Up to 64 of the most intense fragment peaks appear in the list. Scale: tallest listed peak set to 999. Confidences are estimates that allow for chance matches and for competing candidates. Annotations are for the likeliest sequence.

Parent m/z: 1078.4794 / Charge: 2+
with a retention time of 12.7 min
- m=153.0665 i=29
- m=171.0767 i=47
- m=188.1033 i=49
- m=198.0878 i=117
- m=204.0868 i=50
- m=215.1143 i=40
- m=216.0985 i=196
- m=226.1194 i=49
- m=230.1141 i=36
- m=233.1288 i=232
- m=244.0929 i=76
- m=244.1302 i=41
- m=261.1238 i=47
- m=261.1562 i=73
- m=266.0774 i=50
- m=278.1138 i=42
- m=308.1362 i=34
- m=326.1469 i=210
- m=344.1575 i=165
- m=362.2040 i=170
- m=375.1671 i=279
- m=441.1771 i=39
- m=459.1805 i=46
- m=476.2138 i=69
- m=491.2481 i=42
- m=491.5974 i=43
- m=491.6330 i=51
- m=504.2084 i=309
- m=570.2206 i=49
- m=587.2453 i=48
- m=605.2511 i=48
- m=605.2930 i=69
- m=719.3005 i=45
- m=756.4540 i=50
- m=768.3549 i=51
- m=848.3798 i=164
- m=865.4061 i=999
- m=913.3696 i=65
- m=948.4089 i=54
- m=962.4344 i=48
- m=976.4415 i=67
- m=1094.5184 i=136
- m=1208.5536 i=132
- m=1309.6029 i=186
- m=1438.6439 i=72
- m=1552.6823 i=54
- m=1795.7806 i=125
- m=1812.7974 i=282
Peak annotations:
188.1033,a2
198.0878,b2-H2O
216.0985,b2
226.1194,internal QP
230.1141,internal TQ
233.1288,internal PY-CO
244.0929,internal NE
244.1302,y2-NH3
261.1238,internal PY
261.1562,y2
278.1138,internal YN
326.1469,b3-H2O
344.1575,b3
362.2040,y3
375.1671,internal PYN
491.2481,y4
504.2084,internal PYNE
587.2453,b5-NH3
605.2930,y5
719.3005,internal PYNETN
768.3549,y6
848.3798,y7-NH3
865.4061,y7
948.4089,b8
976.4415,y8-NH3
1094.5184,y9
1208.5536,y10
1309.6029,y11
1438.6439,y12
1552.6823,y13
1795.7806,y15-NH3
1812.7974,y15
Rank 1: NTQPYNETNTQPYNETNK 0.99
Molecular formula: C90H134N26O36; Monoisotopic mass: 2154.9454 Da; Protein's organism: Plasmodium falciparum; Order not fixed by the main ion series: N1-T2, P4-Y5, T10-Q11, N17-K18

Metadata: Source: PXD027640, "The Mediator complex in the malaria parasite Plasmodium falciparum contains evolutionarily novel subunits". The sample material stems from Plasmodium falciparum 3D7. Sample details: strain: 3D7; genotype: PfMed31 HA-tagged; treatment: bait: PfMed31-HA. Protease for the digest: trypsin. These spectra were measured on Q Exactive.